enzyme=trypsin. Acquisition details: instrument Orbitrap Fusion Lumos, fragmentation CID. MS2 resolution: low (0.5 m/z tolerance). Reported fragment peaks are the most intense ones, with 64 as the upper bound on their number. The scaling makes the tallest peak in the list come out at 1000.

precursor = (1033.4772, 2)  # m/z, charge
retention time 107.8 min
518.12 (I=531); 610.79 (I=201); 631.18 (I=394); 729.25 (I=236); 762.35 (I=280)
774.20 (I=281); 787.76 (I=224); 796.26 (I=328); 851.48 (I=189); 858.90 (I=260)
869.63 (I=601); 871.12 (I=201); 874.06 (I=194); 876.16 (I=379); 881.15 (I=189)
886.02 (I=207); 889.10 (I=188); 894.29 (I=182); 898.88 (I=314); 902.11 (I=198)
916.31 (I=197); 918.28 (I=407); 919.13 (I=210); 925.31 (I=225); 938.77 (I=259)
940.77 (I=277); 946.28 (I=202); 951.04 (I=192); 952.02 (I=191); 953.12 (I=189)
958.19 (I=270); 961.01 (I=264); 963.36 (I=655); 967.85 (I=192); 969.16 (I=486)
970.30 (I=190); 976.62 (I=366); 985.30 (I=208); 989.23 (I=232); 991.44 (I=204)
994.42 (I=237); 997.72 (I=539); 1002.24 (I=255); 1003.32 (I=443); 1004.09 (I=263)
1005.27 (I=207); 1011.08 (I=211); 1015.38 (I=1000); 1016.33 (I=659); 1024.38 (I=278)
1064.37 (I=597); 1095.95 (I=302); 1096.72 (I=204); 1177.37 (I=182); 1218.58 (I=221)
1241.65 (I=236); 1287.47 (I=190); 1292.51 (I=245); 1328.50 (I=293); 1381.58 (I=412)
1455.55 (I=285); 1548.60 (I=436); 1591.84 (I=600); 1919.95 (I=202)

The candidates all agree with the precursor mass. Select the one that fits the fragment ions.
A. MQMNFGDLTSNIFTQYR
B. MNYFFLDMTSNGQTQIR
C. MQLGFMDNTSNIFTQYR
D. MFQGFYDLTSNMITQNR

D (MFQGFYDLTSNMITQNR).

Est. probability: 99%
Fragment ions:
| m/z | ion |
|---|---|
| 518.12 | y4 |
| 631.18 | y5 |
| 762.35 | y6 |
| 774.20 | b6 |
| 871.12 | b7-H2O |
| 876.16 | y7 |
| 889.10 | b7 |
| 894.29 | y15++ |
| 946.28 | y8-NH3 |
| 963.36 | y8 |
| 967.85 | y16++ |
| 985.30 | b8-NH3 |
| 1002.24 | b8 |
| 1024.38 | parent-H2O++ |
| 1064.37 | y9 |
| 1177.37 | y10 |
| 1287.47 | b11-NH3 |
| 1292.51 | y11 |
| 1455.55 | y12 |
| 1548.60 | b13 |